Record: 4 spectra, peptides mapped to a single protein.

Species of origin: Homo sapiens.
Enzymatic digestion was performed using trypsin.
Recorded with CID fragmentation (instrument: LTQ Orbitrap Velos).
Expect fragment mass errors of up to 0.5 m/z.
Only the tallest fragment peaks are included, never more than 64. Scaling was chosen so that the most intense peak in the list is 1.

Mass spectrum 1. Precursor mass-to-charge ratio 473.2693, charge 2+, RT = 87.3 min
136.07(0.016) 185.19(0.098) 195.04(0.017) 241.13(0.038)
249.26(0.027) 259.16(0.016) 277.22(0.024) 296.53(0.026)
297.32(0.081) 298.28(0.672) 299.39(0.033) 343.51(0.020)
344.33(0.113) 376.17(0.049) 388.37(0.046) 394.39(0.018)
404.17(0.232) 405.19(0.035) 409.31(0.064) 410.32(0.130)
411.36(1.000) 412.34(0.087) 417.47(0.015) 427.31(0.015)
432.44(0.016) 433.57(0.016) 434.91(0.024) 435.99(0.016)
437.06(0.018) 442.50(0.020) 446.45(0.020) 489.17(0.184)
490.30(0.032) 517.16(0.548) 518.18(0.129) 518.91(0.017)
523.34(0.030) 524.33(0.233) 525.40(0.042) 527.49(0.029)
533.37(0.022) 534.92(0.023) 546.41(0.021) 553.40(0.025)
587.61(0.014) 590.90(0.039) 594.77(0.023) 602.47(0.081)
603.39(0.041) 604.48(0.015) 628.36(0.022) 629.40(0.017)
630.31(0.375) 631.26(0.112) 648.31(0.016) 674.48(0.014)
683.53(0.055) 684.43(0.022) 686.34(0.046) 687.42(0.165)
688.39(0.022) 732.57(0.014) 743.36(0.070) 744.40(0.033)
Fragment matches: {"y1": 185.19, "y2": 298.28, "y3": 411.36, "y4": 524.33, "y5": 687.42, "y5++": 344.33, "b2-H2O": 241.13, "b3-H2O": 404.17, "b5-H2O": 630.31, "b6-H2O": 743.36, "y3 13C": 412.34, "y4 13C": 525.40, "b5-H2O 13C": 631.26, "y5 13C": 688.39, "b6-H2O 13C": 744.40}
ID: EEYLLLR[+10.0083]
How sure: 0.99

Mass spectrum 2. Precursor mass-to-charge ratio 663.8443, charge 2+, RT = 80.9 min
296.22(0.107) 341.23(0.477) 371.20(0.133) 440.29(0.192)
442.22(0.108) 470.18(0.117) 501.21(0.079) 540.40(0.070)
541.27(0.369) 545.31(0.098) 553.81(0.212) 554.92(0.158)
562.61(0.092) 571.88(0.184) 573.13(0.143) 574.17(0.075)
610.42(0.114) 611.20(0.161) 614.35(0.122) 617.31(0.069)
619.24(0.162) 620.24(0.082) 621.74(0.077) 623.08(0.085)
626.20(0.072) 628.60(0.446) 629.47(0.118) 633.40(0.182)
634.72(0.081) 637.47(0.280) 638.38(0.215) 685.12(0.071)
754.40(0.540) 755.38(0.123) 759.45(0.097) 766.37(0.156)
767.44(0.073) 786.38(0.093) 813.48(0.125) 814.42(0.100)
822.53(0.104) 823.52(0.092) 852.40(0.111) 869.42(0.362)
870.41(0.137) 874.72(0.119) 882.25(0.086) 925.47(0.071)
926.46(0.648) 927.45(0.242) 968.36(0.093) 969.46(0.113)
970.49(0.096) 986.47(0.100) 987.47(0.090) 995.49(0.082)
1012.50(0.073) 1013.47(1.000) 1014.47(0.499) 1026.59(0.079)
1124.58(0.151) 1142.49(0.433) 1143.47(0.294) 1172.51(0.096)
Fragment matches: {"y2": 341.23, "y3": 440.29, "y4": 541.27, "y6": 754.40, "y7": 869.42, "y8": 926.46, "y9": 1013.47, "y10": 1142.49, "y10++": 571.88, "y11++": 628.60, "b6": 573.13, "b8": 786.38, "b10": 986.47, "b11": 1172.51, "y7-NH3": 852.40, "y9-H2O": 995.49, "b3-H2O": 296.22, "b10-H2O": 968.36, "b10-NH3": 969.46, "y6 13C": 755.38, "y7 13C": 870.41, "y8 13C": 927.45, "y9 13C": 1014.47, "y10 13C": 1143.47}
ID: ALESGDVNTVWK[+8.0142]
How sure: 0.99

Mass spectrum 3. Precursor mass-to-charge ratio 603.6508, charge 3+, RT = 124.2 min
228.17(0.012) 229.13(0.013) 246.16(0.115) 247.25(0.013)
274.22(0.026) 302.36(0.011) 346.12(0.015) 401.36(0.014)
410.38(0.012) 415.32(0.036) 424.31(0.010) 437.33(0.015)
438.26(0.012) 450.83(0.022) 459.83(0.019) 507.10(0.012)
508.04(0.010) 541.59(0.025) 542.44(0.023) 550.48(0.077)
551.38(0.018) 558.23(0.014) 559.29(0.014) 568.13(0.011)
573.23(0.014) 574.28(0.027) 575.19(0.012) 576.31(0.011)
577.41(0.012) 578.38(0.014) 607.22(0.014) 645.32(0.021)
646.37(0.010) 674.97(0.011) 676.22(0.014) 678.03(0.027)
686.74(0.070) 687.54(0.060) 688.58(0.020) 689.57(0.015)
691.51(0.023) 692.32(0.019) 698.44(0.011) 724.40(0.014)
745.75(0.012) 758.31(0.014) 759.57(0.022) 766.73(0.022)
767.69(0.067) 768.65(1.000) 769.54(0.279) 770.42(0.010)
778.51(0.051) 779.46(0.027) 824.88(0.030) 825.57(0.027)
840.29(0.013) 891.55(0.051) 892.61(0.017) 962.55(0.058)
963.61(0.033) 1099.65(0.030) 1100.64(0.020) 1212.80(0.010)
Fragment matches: {"y3": 415.32, "y5": 691.51, "y6": 778.51, "y7": 891.55, "y8": 962.55, "y9": 1099.65, "y10": 1212.80, "y12++": 768.65, "y13++": 824.88, "b2": 274.22, "y11-H2O++": 678.03, "y12-H2O++": 759.57, "b7-H2O++": 450.83, "a2": 246.16, "y6 13C": 779.46, "y7 13C": 892.61, "y8 13C": 963.61, "y9 13C": 1100.64}
ID: C[+57.0215]IYC[+57.0215]IHALSLYLFK[+8.0142]
How sure: 0.99

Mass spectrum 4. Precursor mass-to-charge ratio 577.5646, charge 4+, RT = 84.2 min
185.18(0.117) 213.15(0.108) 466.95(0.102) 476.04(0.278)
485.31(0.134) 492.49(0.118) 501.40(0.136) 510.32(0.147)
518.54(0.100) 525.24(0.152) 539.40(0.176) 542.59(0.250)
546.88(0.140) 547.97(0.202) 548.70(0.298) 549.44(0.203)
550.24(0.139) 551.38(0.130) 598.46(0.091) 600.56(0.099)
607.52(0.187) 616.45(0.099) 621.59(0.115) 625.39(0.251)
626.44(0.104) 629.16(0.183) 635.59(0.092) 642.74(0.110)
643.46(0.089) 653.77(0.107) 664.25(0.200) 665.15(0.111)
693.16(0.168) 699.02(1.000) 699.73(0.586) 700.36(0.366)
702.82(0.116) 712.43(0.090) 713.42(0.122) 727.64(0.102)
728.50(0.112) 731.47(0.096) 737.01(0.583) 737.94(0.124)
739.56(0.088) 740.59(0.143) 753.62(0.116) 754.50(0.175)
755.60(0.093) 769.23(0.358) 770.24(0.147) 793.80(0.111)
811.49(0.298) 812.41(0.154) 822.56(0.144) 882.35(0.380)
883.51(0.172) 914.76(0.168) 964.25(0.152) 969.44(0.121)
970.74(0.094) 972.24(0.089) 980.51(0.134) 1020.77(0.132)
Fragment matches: {"y4": 510.32, "y5": 625.39, "y6": 754.50, "y7": 811.49, "y8": 882.35, "y10++": 547.97, "y11++": 621.59, "y14++": 822.56, "y18+++": 699.02, "y19+++": 737.01, "b2": 213.15, "b12++": 713.42, "b17++": 964.25, "b18++": 1020.77, "a2": 185.18, "y5 13C": 626.44, "y6 13C": 755.60, "y7 13C": 812.41, "y8 13C": 883.51}
ID: VLK[+8.0142]DSLHEK[+8.0142]FPDAGEDELLK[+8.0142]
How sure: 0.99

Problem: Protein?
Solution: Ras GTPase-activating-like protein IQGAP1 (IQGAP1, P46940).